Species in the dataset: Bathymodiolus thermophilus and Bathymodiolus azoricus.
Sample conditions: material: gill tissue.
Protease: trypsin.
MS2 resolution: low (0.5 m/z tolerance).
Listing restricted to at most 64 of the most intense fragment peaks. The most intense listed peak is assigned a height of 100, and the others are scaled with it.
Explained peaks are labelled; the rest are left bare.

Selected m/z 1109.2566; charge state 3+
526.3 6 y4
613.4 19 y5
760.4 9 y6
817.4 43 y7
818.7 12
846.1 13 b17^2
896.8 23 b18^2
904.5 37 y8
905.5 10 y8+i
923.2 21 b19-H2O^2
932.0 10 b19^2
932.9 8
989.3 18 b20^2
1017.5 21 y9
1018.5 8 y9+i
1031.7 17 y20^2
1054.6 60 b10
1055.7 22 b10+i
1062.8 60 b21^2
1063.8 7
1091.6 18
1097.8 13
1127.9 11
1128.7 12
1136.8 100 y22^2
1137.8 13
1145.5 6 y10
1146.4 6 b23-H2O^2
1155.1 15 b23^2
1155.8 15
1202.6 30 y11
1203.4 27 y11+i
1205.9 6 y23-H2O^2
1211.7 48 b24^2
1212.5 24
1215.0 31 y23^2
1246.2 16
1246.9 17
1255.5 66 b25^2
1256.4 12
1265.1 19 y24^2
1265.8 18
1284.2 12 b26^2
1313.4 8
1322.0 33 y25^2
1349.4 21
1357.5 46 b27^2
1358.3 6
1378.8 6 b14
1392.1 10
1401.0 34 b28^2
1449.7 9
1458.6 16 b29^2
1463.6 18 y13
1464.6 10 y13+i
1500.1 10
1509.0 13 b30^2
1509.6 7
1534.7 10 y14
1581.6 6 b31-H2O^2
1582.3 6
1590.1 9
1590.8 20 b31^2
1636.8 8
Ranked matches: {"ASGIELIITRPLGGAQLTANFGKLSGFSDTYK": "90%"}
PTMs: none; Formula: C150H241N39O46; Theoretical neutral mass: 3324.7718 Da; Precursor mass error: -7.2 ppm; Share of listed intensity explained: 77%; Bond coverage: 21 of 31